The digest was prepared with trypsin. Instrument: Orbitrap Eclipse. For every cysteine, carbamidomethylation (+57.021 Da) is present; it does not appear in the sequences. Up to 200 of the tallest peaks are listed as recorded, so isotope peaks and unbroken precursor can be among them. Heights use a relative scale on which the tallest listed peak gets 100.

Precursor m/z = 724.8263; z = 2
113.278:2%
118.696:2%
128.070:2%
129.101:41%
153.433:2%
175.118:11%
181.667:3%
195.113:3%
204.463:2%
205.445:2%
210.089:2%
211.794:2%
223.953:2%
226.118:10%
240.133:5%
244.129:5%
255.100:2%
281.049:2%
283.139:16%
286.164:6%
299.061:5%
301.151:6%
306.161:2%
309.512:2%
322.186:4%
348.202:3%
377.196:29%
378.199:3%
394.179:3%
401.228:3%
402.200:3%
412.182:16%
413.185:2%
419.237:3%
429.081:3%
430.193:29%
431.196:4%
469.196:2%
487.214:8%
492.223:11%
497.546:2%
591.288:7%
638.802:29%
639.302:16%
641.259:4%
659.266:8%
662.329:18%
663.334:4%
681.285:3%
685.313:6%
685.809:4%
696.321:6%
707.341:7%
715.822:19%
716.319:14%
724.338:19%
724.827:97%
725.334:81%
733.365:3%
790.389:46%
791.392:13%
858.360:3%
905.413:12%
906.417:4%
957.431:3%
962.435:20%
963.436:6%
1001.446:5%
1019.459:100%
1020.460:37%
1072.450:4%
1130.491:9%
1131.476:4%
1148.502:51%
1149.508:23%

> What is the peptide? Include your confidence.
* GDKEGGDGAAVDAMR, 99%

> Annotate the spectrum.
y1 175.12
y2 306.16
y3 377.20
y4 492.22
y5 591.29
y6 662.33
y7 733.37
y8 790.39
y9 905.41
y10 962.44
y11 1019.46
y12 1148.50
y13++ 638.80
y14++ 696.32
b3 301.15
b4 430.19
b5 487.21
b7 659.27
b10 858.36
b11 957.43
b12 1072.45
y11-H2O 1001.45
y12-H2O 1130.49
y12-NH3 1131.48
b3-H2O 283.14
b4-H2O 412.18
b7-H2O 641.26
a4 402.20
p-H2O++ 715.82
p++ 724.83
int(DK) 244.13
y3 iso1 378.20
b4-H2O iso1 413.19
b4 iso1 431.20
y13++ iso1 639.30
y6 iso1 663.33
p-H2O++ iso1 716.32
p++ iso1 725.33
y8 iso1 791.39
y9 iso1 906.42
y10 iso1 963.44
y11 iso1 1020.46
y12 iso1 1149.51

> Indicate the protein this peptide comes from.
Fructose-1,6-bisphosphatase class 2 (glpX, P9WN21), residues 55 to 69.